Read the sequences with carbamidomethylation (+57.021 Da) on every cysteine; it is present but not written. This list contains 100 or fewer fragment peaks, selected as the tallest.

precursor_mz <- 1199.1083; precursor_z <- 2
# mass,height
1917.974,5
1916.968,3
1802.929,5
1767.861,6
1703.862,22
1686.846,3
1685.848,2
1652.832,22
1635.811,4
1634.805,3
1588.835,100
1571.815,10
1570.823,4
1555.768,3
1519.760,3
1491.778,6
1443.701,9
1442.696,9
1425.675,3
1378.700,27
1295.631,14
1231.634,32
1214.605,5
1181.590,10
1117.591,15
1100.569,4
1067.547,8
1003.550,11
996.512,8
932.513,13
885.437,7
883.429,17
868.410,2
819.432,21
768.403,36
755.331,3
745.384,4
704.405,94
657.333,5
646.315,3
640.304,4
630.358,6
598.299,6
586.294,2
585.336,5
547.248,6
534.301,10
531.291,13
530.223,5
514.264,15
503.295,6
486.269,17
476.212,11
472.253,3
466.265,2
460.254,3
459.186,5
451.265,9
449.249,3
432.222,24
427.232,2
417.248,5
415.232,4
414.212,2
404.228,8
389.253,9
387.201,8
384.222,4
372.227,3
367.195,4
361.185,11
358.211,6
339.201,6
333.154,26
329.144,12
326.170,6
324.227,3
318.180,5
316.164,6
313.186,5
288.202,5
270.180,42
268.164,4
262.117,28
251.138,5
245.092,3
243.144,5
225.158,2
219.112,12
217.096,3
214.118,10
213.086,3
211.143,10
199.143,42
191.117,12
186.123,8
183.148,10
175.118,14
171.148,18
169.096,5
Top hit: VVAFNVDPLFNNAIDGLM[+15.9949]YIR [99%]
Modifications: oxidation on M18
Theoretical neutral mass: 2396.2199 Da
Precursor error: -7.4 ppm
Matched intensity: 75%
Cleavages seen: 18 of 20
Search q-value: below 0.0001
Protein match: Phospholipid/glycerol acyltransferase (Fjoh_0833, A5FLQ1)
Precursor neutral mass: 2396.202 Da
Residues whose order the peaks leave open: P8-L9
Assigned peaks: {"a2": 171.148, "y1": 175.118, "b2": 199.143, "b3": 270.180, "y2": 288.202, "int. VAF": 318.180, "int. DPL": 326.170, "int. NVD": 329.144, "int. AFN": 333.154, "int. PLF": 358.211, "int. FNV": 361.185, "a4": 389.253, "b4": 417.248, "int. VAFN": 432.222, "y3": 451.265, "int. PLFN": 472.253, "int. FNVD": 476.212, "a5": 503.295, "b5-NH3": 514.264, "b5": 531.291, "y4-CH4SO": 534.301, "int. PLFNN": 586.294, "y4": 598.299, "b6": 630.358, "int. PLFNNA": 657.333, "y6-CH4SO": 704.405, "b7": 745.384, "y6": 768.403, "y7-CH4SO": 819.432, "y7": 883.429, "y8-CH4SO": 932.513, "y8": 996.512, "y9-CH4SO": 1003.550, "y9": 1067.547, "y10-CH4SO": 1117.591, "y10": 1181.590, "y11-CH4SO": 1231.634, "y11": 1295.631, "y12-CH4SO": 1378.700, "y12-NH3": 1425.675, "y12": 1442.696, "y12 isotope": 1443.701, "y13-CH4SO": 1491.778, "y14-CH4SO": 1588.835, "y14-NH3": 1635.811, "y14": 1652.832, "b16": 1686.846, "y15-CH4SO": 1703.862, "y15": 1767.861, "y16-CH4SO": 1802.929, "y17-CH4SO": 1916.968, "y17-CH4SO isotope": 1917.974}

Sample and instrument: The sample was sourced from Flavobacterium johnsoniae UW101. Conditions of this sample: strain: UW101; material: soluble fraction; extract: SDS-PAGE gel bands, trypsin digest. Protease for the digest: trypsin. Instrument for these spectra: Orbitrap Fusion Lumos.